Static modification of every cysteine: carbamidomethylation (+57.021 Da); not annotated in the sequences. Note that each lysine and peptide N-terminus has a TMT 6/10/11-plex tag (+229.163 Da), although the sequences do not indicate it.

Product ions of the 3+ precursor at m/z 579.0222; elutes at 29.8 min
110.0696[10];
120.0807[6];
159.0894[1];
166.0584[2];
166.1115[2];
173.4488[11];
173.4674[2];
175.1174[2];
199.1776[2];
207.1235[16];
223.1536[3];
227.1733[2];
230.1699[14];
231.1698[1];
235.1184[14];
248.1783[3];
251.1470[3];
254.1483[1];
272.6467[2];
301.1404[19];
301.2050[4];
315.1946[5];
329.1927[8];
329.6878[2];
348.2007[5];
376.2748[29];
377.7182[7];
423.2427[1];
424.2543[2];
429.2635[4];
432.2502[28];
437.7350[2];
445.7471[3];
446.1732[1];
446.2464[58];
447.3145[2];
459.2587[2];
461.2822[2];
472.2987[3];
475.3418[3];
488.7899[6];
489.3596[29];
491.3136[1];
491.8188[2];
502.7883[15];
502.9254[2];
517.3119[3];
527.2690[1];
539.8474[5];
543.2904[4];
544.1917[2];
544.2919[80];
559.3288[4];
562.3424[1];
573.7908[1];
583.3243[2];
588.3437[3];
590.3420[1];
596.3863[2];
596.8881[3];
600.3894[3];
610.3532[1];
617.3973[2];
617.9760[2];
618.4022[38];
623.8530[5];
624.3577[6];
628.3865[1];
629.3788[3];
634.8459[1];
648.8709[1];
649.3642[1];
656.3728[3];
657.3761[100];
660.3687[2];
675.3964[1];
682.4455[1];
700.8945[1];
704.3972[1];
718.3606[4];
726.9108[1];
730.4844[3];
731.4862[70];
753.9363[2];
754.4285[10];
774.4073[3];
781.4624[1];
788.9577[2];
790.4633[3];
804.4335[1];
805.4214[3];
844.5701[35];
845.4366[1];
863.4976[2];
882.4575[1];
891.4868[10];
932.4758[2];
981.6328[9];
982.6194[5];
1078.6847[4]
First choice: AQDLPHLLELK (very strong)
Theoretical neutral mass: 1734.0446 Da; Precursor error: +0.1 ppm; Cleavages seen: 10 of 10; Measured neutral mass: 1734.045 Da
Peak assignments: 110.07 is imm. H, 207.12 is int(PH-CO), 227.17 is int(LL), 230.17 is whole tag, 235.12 is int(PH), 301.21 is b1, 348.20 is int(LPH), 376.27 is y1, 429.26 is b2, 437.74 is b6-NH3 2+, 446.25 is b6 2+, 489.36 is y2, 491.31 is y6 2+, 491.82 is y6 2+ iso1, 502.79 is b7 2+, 527.27 is b3-NH3, 539.85 is y7 2+, 544.29 is b3, 559.33 is b8 2+, 596.39 is y8 2+, 596.89 is y8 2+ iso1, 600.39 is y3-H2O, 618.40 is y3, 623.85 is b9 2+, 624.36 is b9 2+ iso1, 629.38 is a4, 657.38 is b4, 731.49 is y4, 754.43 is b5, 844.57 is y5, 863.50 is a6, 891.49 is b6, 981.63 is y6, 1078.68 is y7

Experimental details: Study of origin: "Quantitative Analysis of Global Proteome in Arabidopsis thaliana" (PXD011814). Sample from Arabidopsis thaliana. Recorded for this sample: material: seedling. For digestion, trypsin was used. MS instrument: Q Exactive | fragmentation: HCD.